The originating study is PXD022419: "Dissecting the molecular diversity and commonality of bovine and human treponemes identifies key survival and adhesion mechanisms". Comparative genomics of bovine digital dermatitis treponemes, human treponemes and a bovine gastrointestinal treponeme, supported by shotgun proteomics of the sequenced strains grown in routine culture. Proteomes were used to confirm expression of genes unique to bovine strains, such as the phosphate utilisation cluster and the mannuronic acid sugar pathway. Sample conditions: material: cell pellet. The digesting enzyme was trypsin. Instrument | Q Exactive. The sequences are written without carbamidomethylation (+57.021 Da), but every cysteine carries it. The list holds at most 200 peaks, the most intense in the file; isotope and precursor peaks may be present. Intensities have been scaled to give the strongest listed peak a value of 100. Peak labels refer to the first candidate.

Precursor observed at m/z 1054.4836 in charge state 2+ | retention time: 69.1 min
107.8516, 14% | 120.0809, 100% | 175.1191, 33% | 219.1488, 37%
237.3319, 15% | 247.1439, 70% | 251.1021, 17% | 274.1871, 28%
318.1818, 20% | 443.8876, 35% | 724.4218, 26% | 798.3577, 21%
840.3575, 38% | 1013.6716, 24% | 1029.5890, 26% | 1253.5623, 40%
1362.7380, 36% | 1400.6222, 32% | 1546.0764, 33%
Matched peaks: y1+ +R at 175.1191, y2+ +V at 274.1871, y6+ at 840.3575, y10+ at 1253.5623, y11+ +F at 1400.6222, b2+ +FV at 247.1439, b3+ +A at 318.1818, a2+ at 219.1488, F immonium at 120.0809
Suggested sequence: FVAENFFENAVCYNEVR
ID confidence: fairly confident
Chemical formula: C95H134N24O29S; Theoretical neutral mass: 2106.9469 Da; Precursor error: +2.7 ppm; Matched intensity: 62%; Bonds covered: 7 of 16; Protein: Uridine phosphorylase (deoD, A0A0B7GV64); Position in protein: 27-43; Measured neutral mass: 2106.953 Da; Residues the ladder does not order: F1-V2, E4-F6, E8-V11, C12-E15